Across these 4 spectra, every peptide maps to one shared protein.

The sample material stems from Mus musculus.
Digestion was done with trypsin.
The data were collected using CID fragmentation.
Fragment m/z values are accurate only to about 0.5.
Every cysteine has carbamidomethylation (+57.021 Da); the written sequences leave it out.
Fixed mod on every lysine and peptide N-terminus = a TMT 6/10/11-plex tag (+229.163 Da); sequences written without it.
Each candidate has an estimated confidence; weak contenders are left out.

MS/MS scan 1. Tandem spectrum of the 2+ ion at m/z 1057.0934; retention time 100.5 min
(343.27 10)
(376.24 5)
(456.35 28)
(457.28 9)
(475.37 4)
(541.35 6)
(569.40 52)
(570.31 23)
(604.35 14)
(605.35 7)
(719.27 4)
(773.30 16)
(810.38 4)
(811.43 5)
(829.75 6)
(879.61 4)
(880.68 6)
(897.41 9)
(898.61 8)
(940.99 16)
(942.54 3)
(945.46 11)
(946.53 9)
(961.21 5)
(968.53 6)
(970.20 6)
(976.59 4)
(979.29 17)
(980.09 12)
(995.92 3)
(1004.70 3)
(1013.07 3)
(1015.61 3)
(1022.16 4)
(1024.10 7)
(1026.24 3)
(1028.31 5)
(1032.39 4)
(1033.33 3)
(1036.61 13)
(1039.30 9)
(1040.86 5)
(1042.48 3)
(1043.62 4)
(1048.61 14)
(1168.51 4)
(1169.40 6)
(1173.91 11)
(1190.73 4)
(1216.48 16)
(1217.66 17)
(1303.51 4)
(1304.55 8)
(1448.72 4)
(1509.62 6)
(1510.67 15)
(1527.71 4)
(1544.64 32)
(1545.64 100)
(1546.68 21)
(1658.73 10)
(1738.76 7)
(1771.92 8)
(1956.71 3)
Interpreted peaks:
b3: 569.40
y13: 1544.64
b2: 456.35
b3 M+1: 570.31
y13 2+: 773.30
y9: 1216.48
y3: 604.35
y6: 945.46
b1: 343.27
b7: 897.41
y3 M+1: 605.35
a3: 541.35
b13: 1509.62
y1: 376.24
b7-H2O: 879.61
y10: 1303.51
b8-H2O: 976.59
y4: 719.27
b6: 810.38
b10: 1168.51
y2: 475.37
y7: 1032.39
y13-NH3: 1527.71
y7-NH3: 1015.61
Rank 1: LLLPGSSPSSPEDEVK
Match confidence: 0.99

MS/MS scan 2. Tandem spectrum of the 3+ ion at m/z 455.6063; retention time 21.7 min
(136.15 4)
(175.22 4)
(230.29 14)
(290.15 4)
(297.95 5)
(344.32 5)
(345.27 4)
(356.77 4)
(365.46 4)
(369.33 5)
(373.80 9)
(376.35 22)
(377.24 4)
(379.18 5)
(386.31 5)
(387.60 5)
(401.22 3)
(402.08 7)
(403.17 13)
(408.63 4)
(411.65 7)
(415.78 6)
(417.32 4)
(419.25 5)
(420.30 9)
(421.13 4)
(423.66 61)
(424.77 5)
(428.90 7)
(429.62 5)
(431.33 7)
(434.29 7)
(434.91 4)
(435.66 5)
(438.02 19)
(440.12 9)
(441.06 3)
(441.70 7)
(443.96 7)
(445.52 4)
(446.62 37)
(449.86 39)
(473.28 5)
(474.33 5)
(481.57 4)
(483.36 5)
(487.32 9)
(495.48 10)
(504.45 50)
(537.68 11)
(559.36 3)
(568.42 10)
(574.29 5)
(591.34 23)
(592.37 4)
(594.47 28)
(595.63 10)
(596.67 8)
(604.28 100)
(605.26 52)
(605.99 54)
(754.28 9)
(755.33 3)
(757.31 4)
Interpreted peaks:
y2: 504.45
prec-H2O 3+: 449.86
b3-NH3: 594.47
y3: 591.34
y1: 376.35
b3-NH3 M+1: 595.63
b6 2+: 495.48
y4: 754.28
y2-NH3: 487.32
b1: 386.31
b2: 483.36
imm(Y): 136.15
y3 M+1: 592.37
y1 M+1: 377.24
y4 M+1: 755.33
Rank 1: RPQYSQK
Match confidence: 0.99

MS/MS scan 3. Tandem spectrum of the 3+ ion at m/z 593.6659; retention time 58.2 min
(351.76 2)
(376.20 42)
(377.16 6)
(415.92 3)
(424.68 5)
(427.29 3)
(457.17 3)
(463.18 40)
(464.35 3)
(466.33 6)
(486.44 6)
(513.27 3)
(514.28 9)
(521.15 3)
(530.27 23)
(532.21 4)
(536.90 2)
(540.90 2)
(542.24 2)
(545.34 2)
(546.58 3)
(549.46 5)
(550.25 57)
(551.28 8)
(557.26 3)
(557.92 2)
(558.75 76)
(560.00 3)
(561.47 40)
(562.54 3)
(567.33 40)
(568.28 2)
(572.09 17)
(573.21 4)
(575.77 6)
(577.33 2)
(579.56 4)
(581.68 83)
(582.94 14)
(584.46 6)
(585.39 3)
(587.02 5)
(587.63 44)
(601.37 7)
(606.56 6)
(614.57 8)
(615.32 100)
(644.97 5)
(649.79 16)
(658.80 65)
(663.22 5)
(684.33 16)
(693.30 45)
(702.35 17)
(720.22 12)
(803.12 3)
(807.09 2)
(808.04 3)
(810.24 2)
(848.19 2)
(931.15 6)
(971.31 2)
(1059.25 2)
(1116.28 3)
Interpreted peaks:
b9 2+: 615.32
b8 2+: 558.75
b10 2+: 658.80
y3: 550.25
b11-H2O 2+: 693.30
prec-H2O 3+: 587.63
y1: 376.20
y2: 463.18
b7 2+ or y8-H2O 2+: 530.27
b10-H2O 2+: 649.79
b4-H2O: 684.33
y5: 720.22
a3: 514.28
y3 M+1: 551.28
y1 M+1: 377.16
y6 2+: 424.68
y3-H2O: 532.21
y2 M+1: 464.35
b3: 542.24
Rank 1: IQACTQQGLSSK
Match confidence: 0.99

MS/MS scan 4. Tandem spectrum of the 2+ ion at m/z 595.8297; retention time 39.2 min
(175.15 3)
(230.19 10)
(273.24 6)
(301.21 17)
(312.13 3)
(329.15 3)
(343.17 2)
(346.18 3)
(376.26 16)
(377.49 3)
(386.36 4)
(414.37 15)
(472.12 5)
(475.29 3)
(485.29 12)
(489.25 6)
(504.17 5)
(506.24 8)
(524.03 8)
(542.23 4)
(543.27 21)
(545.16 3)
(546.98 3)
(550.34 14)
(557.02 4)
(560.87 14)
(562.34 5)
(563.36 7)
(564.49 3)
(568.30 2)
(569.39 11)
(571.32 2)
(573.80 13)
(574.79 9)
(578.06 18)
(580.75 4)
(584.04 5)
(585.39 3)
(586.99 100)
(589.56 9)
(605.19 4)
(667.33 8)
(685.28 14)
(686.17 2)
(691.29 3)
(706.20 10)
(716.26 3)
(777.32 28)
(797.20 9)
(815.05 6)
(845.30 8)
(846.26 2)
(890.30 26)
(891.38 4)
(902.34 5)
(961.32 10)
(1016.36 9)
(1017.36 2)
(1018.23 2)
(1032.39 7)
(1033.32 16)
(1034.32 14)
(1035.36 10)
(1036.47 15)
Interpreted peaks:
prec-H2O 2+: 586.99
y7: 777.32
y8: 890.30
b1: 301.21
b2: 414.37
b5: 685.28
b3: 485.29
y6: 706.20
b8: 1016.36
b6: 845.30
y4: 506.24
b5-H2O: 667.33
a1: 273.24
b7: 902.34
y5: 605.19
a2: 386.36
y8 M+1: 891.38
y3: 346.18
y3-NH3: 329.15
y1: 175.15
b8 M+1: 1017.36
b4-H2O: 568.30
b5 M+1: 686.17
b6 M+1: 846.26
Rank 1: AIATVCGNR
Match confidence: 0.99

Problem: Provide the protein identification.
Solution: Protein furry homolog (Fry, E9Q8I9).